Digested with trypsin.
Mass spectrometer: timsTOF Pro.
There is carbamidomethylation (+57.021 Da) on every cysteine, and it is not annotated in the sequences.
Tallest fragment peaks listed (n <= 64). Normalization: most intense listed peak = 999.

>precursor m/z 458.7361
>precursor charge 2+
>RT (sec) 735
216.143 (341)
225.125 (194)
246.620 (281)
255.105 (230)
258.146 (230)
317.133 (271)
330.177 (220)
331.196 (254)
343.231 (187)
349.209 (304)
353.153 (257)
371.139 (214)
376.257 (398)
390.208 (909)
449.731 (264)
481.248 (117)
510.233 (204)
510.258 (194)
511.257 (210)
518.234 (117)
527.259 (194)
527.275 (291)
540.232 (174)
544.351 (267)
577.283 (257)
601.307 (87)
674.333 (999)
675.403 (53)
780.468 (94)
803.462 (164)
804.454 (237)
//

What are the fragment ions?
{"225.125": "b2-H2O", "390.208": "b3", "449.731": "precursor-H2O 2+", "510.233": "y4-NH3", "527.259": "b4", "527.275": "y4", "674.333": "y5"}

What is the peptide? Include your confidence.
EIFHTNR
Posterior probability: 95%

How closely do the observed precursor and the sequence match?
The calculated m/z equals 458.7354; accordingly, the error equals +1.5 ppm.